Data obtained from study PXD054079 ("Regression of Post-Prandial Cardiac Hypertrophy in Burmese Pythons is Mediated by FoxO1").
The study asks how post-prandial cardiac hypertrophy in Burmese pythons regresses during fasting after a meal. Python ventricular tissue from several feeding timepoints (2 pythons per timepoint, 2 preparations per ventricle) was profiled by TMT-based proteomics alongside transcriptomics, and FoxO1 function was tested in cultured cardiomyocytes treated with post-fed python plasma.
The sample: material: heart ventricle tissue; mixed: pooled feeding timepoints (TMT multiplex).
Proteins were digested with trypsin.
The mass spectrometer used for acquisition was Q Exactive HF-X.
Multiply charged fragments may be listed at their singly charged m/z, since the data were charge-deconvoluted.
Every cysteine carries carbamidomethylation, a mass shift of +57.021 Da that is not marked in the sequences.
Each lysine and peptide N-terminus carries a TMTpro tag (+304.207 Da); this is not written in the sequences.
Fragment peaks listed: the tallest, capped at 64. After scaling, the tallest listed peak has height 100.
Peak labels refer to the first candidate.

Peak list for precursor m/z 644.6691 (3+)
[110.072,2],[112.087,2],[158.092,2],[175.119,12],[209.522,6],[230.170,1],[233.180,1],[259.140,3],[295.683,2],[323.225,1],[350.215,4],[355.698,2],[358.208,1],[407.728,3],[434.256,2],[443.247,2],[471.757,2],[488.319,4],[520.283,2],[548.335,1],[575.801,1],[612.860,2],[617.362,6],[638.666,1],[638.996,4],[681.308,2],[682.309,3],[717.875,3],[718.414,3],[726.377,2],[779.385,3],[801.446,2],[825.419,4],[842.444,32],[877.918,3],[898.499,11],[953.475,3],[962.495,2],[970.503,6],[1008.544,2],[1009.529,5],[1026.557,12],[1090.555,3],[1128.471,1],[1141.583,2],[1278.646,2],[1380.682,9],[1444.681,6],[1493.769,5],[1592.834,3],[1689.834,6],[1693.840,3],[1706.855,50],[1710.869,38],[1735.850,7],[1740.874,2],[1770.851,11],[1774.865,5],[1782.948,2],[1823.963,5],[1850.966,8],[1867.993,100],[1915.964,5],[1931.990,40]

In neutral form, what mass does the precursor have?
Applying (m/z − 1.00728) × 3 yields 1930.985 Da.

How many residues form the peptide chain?
It contains 13 residues.

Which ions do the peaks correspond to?
175.12 is y1 | 488.32 is y4 | 617.36 is y5 | 718.41 is y6 | 962.50 is y8 | 1090.56 is y9 | 434.26 is b1 | 295.68 is b2++ | 842.44 is b4 | 970.50 is b5 | 1444.68 is b9 | 779.39 is b10++ | 158.09 is y1-NH3 | 259.14 is y2-NH3 | 358.21 is y3-NH3 | 801.45 is y7-CH4SO | 898.50 is y8-CH4SO | 1026.56 is y9-CH4SO | 1141.58 is y10-CH4SO | 1278.65 is y11-CH4SO | 355.70 is b3-NH3++ | 825.42 is b4-NH3 | 953.48 is b5-NH3 | 1380.68 is b9-CH4SO | 1493.77 is b10-CH4SO | 1592.83 is b11-CH4SO | 638.67 is prec-H2O+++ | 639.00 is prec-NH3+++ | 1931.99 is prec | 443.25 is int TEIV | 110.07 is imm. H | 112.09 is imm. R-NH3

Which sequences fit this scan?
ERHDQPM[Oxidation]TEIVTR
Confidence: 99%